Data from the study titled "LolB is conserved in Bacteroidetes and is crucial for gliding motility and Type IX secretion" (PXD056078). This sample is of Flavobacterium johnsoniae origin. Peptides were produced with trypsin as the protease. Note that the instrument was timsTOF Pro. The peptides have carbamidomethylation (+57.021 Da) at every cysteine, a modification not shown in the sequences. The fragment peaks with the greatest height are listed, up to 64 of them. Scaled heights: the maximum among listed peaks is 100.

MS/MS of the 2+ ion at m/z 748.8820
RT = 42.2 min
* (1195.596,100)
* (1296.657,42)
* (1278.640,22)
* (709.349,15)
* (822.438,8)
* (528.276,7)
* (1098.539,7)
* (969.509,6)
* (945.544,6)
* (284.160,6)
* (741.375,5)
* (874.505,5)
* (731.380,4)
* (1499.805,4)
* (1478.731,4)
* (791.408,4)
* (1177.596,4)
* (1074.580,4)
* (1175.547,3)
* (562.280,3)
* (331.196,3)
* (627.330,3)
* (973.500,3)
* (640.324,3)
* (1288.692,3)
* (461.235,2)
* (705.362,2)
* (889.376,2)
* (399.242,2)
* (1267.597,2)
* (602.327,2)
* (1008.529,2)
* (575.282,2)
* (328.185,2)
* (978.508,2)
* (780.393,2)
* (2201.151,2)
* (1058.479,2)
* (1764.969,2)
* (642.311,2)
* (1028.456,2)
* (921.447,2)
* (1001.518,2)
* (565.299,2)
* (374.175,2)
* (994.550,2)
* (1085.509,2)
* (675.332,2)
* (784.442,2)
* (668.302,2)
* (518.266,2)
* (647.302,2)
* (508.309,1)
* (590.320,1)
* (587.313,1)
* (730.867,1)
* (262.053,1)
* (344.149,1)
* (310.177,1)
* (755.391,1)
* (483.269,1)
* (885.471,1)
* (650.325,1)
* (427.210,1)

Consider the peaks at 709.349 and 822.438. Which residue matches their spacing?
The gap equals 113.089 and corresponds to leucine or isoleucine (L/I), which has a residue mass of 113.084.

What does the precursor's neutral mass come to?
It is 1495.749 Da, since (m/z − 1.00728) × 2 gives that value.

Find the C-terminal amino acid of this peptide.
The residue is lysine (K).

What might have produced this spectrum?
VTTPEFLFTNAEK - near certain, 99%

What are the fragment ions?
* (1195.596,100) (y10)
* (1296.657,42) (y11)
* (1278.640,22) (y11-H2O)
* (709.349,15) (y6)
* (822.438,8) (y7)
* (528.276,7) (b5)
* (1098.539,7) (y9)
* (969.509,6) (y8)
* (945.544,6) (unknown)
* (284.160,6) (b3-H2O)
* (741.375,5) (unknown)
* (874.505,5) (unknown)
* (731.380,4) (unknown)
* (1499.805,4) (unknown)
* (1478.731,4) (unknown)
* (791.408,4) (unknown)
* (1177.596,4) (y10-H2O)
* (1074.580,4) (unknown)
* (1175.547,3) (unknown)
* (562.280,3) (y5)
* (331.196,3) (unknown)
* (627.330,3) (unknown)
* (973.500,3) (unknown)
* (640.324,3) (y11-NH3^2)
* (1288.692,3) (unknown)
* (461.235,2) (y4)
* (705.362,2) (unknown)
* (889.376,2) (unknown)
* (399.242,2) (unknown)
* (1267.597,2) (unknown)
* (602.327,2) (unknown)
* (1008.529,2) (unknown)
* (575.282,2) (unknown)
* (328.185,2) (unknown)
* (978.508,2) (unknown)
* (780.393,2) (unknown)
* (2201.151,2) (unknown)
* (1058.479,2) (unknown)
* (1764.969,2) (unknown)
* (642.311,2) (unknown)
* (1028.456,2) (unknown)
* (921.447,2) (unknown)
* (1001.518,2) (unknown)
* (565.299,2) (unknown)
* (374.175,2) (unknown)
* (994.550,2) (unknown)
* (1085.509,2) (unknown)
* (675.332,2) (b6)
* (784.442,2) (unknown)
* (668.302,2) (unknown)
* (518.266,2) (unknown)
* (647.302,2) (unknown)
* (508.309,1) (unknown)
* (590.320,1) (unknown)
* (587.313,1) (unknown)
* (730.867,1) (unknown)
* (262.053,1) (unknown)
* (344.149,1) (unknown)
* (310.177,1) (unknown)
* (755.391,1) (unknown)
* (483.269,1) (unknown)
* (885.471,1) (unknown)
* (650.325,1) (unknown)
* (427.210,1) (unknown)

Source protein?
RagB/SusD domain protein (Fjoh_0404, A5FMX2), residues 34 to 46.